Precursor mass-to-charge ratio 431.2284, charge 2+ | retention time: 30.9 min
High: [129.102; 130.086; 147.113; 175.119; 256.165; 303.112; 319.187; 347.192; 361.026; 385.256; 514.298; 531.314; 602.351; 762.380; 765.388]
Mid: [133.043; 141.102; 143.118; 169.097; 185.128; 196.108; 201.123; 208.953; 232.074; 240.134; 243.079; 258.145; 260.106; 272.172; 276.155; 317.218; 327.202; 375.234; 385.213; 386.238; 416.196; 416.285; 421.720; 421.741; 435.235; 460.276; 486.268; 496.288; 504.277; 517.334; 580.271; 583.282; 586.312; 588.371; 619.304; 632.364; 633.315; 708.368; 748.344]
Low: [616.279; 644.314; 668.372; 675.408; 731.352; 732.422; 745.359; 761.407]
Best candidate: VC[+57.0215]AAIAEK
Reliability: 99%
Formula: C36H64N10O12S
Calculated monoisotopic mass: 860.4426 Da
Precursor error: -0.4 ppm
Matched intensity: 46%
Cleavages seen: 7 of 7
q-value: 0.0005
Organism: Homo sapiens
Observed mass: 860.442 Da
Peaks accounted for:
y1-H2O	129.102
y1-NH3	130.086
immonium C(cam)	133.043
y1	147.113
int(AAI)	256.165
y2-H2O	258.145
b2	260.106
y2	276.155
int(C[+57.0215]AA)	303.112
int(AAIA)	327.202
y3	347.192
int(C[+57.0215]AAI)	416.196
y4	460.276
y5	531.314
y6	602.351
y7-NH3	745.359
y7	762.380

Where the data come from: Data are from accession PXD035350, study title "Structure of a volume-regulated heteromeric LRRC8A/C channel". Organisms in this study: Homo sapiens and Mus musculus. The sample was digested using trypsin. Mass spectrometer used: Orbitrap Exploris 480.